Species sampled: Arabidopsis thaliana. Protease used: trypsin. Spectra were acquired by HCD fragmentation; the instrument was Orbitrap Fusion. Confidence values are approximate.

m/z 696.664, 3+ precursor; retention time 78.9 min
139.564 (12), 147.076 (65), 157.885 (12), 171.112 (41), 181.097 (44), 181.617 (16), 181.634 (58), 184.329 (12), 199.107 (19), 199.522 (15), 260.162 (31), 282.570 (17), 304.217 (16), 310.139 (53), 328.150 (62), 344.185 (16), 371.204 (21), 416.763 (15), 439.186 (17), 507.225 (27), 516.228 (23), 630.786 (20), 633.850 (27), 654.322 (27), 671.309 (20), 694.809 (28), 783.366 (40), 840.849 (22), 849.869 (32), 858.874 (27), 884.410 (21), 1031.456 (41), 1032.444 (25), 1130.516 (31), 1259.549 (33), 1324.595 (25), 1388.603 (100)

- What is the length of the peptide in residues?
  19 residues long.

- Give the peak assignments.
  147.076: y2 | 171.112: int(IG) | 181.097: int(PT-H2O) | 199.107: int(PT) | 260.162: y3 | 310.139: int(EPT-H2O) | 328.150: int(EPT) | 344.185: int(TEI) | 371.204: b3 | 507.225: b9-H2O++ | 516.228: b9++ | 654.322: b6 | 694.809: b12++ | 783.366: b7 | 849.869: b15-NH3++ | 884.410: b8 | 1031.456: b9 | 1130.516: b10 | 1259.549: b11 | 1324.595: b12-CH4SO | 1388.603: b12

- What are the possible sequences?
  VDRPADETM(+15.99)VEEPTEIIGA (near certain, 99%)